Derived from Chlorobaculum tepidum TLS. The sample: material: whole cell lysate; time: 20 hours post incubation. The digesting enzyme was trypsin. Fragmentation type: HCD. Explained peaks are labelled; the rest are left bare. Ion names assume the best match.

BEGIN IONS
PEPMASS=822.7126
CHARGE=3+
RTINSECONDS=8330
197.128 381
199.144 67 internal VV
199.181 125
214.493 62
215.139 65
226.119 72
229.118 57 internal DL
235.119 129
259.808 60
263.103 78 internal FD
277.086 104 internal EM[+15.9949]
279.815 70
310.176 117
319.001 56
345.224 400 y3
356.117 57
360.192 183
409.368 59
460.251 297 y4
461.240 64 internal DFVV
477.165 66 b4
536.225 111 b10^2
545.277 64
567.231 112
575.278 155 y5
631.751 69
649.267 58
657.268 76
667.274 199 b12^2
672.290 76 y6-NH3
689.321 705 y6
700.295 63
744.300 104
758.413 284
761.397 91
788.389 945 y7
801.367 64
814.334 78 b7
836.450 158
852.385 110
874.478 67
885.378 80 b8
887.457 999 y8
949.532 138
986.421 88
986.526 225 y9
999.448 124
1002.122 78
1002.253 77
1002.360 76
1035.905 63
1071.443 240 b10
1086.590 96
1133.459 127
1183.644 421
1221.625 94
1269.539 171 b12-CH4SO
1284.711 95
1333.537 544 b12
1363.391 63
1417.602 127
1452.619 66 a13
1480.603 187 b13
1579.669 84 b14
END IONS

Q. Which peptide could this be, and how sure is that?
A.
  AEM[+15.9949]ELSHAGEFDFVVVNDDLGR, probability 0.99